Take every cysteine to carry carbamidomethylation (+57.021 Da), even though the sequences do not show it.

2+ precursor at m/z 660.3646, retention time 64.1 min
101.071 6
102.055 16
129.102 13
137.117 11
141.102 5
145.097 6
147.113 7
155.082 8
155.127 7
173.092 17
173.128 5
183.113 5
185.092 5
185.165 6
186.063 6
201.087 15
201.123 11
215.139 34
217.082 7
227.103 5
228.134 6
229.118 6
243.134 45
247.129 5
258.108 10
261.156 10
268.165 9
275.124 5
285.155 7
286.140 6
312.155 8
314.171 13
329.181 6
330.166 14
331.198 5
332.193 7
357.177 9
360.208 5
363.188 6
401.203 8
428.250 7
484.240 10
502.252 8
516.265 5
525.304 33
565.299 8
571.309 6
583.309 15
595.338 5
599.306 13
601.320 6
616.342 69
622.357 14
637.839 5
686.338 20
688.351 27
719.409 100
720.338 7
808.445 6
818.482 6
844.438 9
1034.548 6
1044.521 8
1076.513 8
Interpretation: ATLDTVPPPPPSK
Posterior probability: 99%
Other possibilities: none in contention
Molecular formula: C60H98N14O19
Matched intensity: 50%
Cleavages seen: 10 of 12
Protein match: Treslin (TICRR, Q7Z2Z1)
Location: 1368-1380
Order not shown by the fragments: A1-T2, P11-S12
Interpreted peaks:
147.113 y1
331.198 y3
428.250 y4
525.304 y5
622.357 y6
719.409 y7
360.208 y7(2+)
818.482 y8
1034.548 y10
173.092 b2
401.203 b4
502.252 b5
601.320 b6
129.102 y1-H2O
314.171 y3-NH3
155.082 b2-H2O
268.165 b3-H2O
484.240 b5-H2O
583.309 b6-H2O
145.097 a2
173.128 internal TV-CO
183.113 internal TV-H2O
185.092 internal PS
201.123 internal TV
215.139 internal TL
217.082 internal DT
229.118 internal LD
312.155 internal TLD-H2O
330.166 internal TLD

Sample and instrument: The biological source of the sample is Homo sapiens. Sample details: material: cells; strain: 143B.TK- and its rho0 derivative (mixed); method: SILAC labelling, Q Exactive; silac mix: rho0 cells versus parental 143B.TK- cells. Digestion was done with trypsin. For these spectra the fragmentation method was HCD.